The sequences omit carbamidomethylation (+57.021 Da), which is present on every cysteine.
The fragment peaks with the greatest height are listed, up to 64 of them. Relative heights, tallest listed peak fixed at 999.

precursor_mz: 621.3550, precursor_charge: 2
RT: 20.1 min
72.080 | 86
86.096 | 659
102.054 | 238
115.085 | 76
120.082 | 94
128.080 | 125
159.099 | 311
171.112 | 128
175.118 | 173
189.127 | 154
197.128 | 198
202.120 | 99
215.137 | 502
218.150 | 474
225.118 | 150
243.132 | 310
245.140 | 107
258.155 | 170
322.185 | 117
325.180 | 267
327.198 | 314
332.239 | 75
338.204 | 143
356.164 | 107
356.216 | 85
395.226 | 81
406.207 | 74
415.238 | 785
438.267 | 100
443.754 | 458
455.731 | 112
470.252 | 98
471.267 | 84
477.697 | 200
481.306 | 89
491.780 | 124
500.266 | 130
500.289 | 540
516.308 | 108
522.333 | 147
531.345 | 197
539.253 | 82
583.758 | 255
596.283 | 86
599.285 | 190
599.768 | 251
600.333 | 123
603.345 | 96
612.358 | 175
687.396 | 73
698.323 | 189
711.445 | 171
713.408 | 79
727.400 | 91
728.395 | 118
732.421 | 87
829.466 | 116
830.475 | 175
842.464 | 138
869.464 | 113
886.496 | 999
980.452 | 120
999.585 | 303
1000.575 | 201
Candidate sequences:
* ELLGPSNSLLAK (0.99)
Backbone bonds with an ion: 6 of 11
Protein match: Nucleoside diphosphate kinase homolog 5 (NME5, F7C752)
Residues: 95-106
Taxon: Equus caballus
Neutral mass: 1240.695 Da
Residues whose order the peaks leave open: E1-L2, S6-N7, S8-L10, A11-K12
Labelled peaks:
mz,ion
86.096,immonium L/I
102.054,a1
171.112,int. LG
215.137,a2
218.150,y2
225.118,b2-H2O
243.132,b2
338.204,b3-H2O
356.216,b3
395.226,b4-H2O
415.238,y8^2
443.754,y9^2
491.780,y10-NH3^2
500.289,y10^2
531.345,y5
612.358,precursor-H2O^2
732.421,y7
829.466,y8
869.464,y9-NH3
886.496,y9
999.585,y10

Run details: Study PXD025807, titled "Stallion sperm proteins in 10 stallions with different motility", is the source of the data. Sample organism: Equus caballus. Sample details: material: spermatozoa; method: reversed-phase UHPLC, positive ESI, Q-TOF, auto MS/MS, label-free. Enzyme used for proteolysis: trypsin. Fragmented by CID.